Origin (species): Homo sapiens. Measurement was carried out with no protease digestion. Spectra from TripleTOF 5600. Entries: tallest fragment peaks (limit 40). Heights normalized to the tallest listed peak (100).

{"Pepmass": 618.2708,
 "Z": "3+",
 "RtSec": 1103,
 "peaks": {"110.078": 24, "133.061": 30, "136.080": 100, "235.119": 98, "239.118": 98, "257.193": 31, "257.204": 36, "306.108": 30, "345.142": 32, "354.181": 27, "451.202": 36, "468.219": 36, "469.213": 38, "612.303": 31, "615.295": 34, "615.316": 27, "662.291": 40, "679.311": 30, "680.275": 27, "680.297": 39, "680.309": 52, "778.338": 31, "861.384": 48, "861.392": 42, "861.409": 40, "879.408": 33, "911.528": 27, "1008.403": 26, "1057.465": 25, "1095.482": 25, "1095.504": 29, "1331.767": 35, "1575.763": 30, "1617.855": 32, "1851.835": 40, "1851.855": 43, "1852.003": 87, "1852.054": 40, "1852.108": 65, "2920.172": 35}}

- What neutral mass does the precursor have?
  From (m/z − 1.00728) × 3 we get 1851.791 Da.

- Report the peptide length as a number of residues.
  A total of 15 residues.

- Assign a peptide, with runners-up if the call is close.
  NPQQFYTM[+15.9949]FPHTPDN
Chance of being right: 0.99

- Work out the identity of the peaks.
  y1 (133.061), y3 (345.142), y6 (680.297), b4 (468.219), b5 (615.295), b6 (778.338), b7 (879.408), y6-18 (662.291), y14-17^2 (861.384), b4-17 (451.202), b7-18 (861.392)

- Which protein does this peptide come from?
  Alpha-1,6-mannosylglycoprotein 6-beta-N-acetylglucosaminyltransferase A (MGAT5, Q09328), residues 407 to 421.

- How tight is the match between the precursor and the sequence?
  The calculated value is m/z 618.2702, and the resulting error is +1.0 ppm.

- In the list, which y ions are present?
  y1, y3 and y6.